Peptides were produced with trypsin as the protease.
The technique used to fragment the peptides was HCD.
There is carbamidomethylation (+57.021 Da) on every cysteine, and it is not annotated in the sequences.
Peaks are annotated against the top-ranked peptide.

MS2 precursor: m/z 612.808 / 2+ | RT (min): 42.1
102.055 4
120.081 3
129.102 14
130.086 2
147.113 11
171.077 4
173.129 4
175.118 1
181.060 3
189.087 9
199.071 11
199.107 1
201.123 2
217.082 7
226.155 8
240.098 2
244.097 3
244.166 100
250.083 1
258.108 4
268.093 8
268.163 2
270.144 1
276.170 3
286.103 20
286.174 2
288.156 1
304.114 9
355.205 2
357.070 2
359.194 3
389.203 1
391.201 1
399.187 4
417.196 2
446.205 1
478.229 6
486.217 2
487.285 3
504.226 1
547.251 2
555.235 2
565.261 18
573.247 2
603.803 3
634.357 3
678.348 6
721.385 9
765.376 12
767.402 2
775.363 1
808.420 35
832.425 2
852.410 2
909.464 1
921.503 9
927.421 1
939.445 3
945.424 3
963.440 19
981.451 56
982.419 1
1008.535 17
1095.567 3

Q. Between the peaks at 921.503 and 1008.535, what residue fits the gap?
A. The spacing of 87.032 matches serine (S), whose residue mass is 87.032.

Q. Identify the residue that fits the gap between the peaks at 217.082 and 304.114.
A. The spacing comes out at 87.032. That corresponds to serine (S), residue mass 87.032.

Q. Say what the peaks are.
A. 102.055 = a1; 120.081 = Imm-F; 129.102 = y1-H2O; 130.086 = y1-NH3; 147.113 = y1; 173.129 = int. SI-CO; 189.087 = a2; 199.071 = b2-H2O; 201.123 = int. SI; 217.082 = b2; 226.155 = y2-H2O; 244.166 = y2; 270.144 = int. SSI-H2O; 276.170 = int. FK; 286.103 = b3-H2O; 288.156 = int. SSI; 304.114 = b3; 359.194 = y3; 389.203 = a4; 399.187 = b4-H2O; 417.196 = b4; 478.229 = int. SFKD; 486.217 = b5-H2O; 487.285 = y4; 504.226 = b5; 573.247 = b6-H2O; 603.803 = parent-H2O^2+; 634.357 = y5; 721.385 = y6; 808.420 = y7; 921.503 = y8; 963.440 = b9-H2O; 981.451 = b9; 1008.535 = y9; 1095.567 = y10

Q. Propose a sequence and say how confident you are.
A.
1) (+42.01)-SSSISSFKDPK [confident, 99%]

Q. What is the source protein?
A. Plastin-2 (LCP1, P13796), residues 535 to 545.

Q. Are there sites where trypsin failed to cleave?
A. Count: 1. Location: after K8.

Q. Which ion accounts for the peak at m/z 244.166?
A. The peak at m/z 244.166 belongs to y2, i.e. the last 2 residues (PK), charge 1+.